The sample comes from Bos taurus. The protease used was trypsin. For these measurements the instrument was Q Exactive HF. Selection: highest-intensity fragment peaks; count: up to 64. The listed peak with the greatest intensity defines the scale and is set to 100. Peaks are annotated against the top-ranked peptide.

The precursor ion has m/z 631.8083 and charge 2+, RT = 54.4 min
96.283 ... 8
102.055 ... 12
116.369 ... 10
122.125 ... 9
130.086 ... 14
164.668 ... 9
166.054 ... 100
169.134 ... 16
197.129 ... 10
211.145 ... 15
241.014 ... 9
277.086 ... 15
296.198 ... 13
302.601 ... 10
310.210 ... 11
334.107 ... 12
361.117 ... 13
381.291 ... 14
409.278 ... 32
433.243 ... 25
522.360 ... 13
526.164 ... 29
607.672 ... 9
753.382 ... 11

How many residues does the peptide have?
The peptide is 11 residues long.

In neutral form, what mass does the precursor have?
1261.602 Da, which is the difference m/z − 1.00728 multiplied by 2.

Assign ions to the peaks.
166.054,y(1)
409.278,b(4)
526.164,y(4)
169.134,int(PV-CO)
211.145,b(2)
277.086,y(2)-H2O
296.198,int(PVV)
361.117,int(C(pam)GE)
522.360,b(5)
334.107,y(3)-H2O
102.055,imm. E
310.210,b(3)
197.129,int(PV)

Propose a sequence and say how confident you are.
LPVVISQC(pam)GEM(ox), 99%

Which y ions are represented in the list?
y1 and y4.

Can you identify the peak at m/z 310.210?
Identity of m/z 310.210: b(3) - the first 3 residues (LPV), charge 1+.

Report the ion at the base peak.
m/z 166.054 represents y(1), namely the last residue (M), charge 1+.